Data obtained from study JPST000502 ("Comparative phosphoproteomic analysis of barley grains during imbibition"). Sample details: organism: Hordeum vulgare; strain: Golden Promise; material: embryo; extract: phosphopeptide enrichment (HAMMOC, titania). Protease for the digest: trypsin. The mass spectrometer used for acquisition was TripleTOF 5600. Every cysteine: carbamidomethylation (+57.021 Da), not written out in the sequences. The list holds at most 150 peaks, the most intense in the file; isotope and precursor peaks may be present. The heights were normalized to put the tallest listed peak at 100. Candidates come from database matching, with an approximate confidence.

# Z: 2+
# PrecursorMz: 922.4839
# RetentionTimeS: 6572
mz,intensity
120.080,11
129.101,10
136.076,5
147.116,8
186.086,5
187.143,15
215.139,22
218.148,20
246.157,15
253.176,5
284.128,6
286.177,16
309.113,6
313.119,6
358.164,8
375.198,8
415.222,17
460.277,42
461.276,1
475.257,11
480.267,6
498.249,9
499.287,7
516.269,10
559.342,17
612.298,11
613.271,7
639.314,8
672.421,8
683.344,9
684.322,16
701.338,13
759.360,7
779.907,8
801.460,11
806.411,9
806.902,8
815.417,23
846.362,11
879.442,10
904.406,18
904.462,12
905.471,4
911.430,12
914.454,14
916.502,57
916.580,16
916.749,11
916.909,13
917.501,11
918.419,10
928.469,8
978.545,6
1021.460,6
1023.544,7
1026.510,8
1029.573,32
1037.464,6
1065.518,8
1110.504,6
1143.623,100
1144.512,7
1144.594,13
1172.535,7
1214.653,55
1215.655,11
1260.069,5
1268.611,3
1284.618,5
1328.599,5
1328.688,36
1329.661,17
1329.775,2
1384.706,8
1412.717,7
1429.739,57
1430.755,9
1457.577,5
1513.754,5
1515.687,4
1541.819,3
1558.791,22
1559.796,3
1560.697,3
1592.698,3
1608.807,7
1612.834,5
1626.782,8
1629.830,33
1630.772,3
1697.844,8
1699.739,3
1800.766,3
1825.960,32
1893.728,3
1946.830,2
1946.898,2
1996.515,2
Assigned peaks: 218.15 [y2]; 460.28 [y4]; 559.34 [y5]; 672.42 [y6]; 801.46 [y7]; 916.50 [y8]; 1029.57 [y9]; 1143.62 [y10]; 1214.65 [y11]; 1328.69 [y12]; 1429.74 [y13]; 1558.79 [y14]; 779.91 [y14++]; 1629.83 [y15]; 815.42 [y15++]; 215.14 [b2]; 286.18 [b3]; 415.22 [b4]; 516.27 [b5]; 701.34 [b7]; 928.47 [b9]; 1172.54 [b11]; 1384.71 [b13]; 1513.75 [b14]; 1697.84 [b16]; 129.10 [y1-H2O]; 1412.72 [y13-NH3]; 1612.83 [y15-NH3]; 806.41 [y15-H2O++]; 806.90 [y15-NH3++]; 498.25 [b5-H2O]; 612.30 [b6-H2O]; 613.27 [b6-NH3]; 683.34 [b7-H2O]; 684.32 [b7-NH3]; 911.43 [b9-NH3]; 1268.61 [b12-NH3]; 1608.81 [b15-H2O]; 187.14 [a2]; 186.09 [int NA]; 461.28 [y4 isotope]; 1215.66 [y11 isotope]; 1559.80 [y14 isotope]
Proposed peptides:
1) TLAETNANLDEIVELAK: 99%
Mods: none | Theoretical neutral mass: 1842.9575 Da | Precursor mass error: -2.3 ppm | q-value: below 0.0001 | Precursor neutral mass: 1842.953 Da